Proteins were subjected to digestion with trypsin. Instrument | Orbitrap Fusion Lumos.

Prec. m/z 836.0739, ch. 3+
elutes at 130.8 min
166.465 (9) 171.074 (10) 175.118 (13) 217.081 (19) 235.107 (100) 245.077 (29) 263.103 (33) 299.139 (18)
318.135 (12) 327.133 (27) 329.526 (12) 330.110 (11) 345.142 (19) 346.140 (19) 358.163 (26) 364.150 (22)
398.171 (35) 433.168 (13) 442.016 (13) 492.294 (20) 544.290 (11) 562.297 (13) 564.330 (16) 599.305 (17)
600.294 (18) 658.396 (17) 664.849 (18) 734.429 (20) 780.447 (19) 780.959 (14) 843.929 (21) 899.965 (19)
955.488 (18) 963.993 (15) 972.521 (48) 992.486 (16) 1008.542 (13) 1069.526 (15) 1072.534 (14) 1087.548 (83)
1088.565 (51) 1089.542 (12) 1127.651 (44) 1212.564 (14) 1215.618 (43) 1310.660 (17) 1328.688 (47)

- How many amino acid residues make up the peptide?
  It contains 21 residues.

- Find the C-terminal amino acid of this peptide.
  The residue is arginine (R).

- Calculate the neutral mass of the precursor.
  (m/z − 1.00728) × 3 = 2505.200 Da.

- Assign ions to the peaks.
  235.107: a2, 1087.548: y9, 972.521: y8, 1328.688: y11, 1215.618: y10, 263.103: b2, 245.077: internal-DE, 364.150: b3, 734.429: y6, 492.294: y4, 345.142: internal-SEQ, 899.965: y15^2, 346.140: b3-H2O, 217.081: internal-SE, 664.849: y11^2, 955.488: y8-NH3, 1310.660: y11-H2O, 599.305: y10-H2O^2, 963.993: y16^2, 1069.526: y9-H2O, 175.118: y1, 433.168: b4-H2O

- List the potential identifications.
  1) DFTSEQIDEILQN(+0.98)HTEIVFAR (0.98)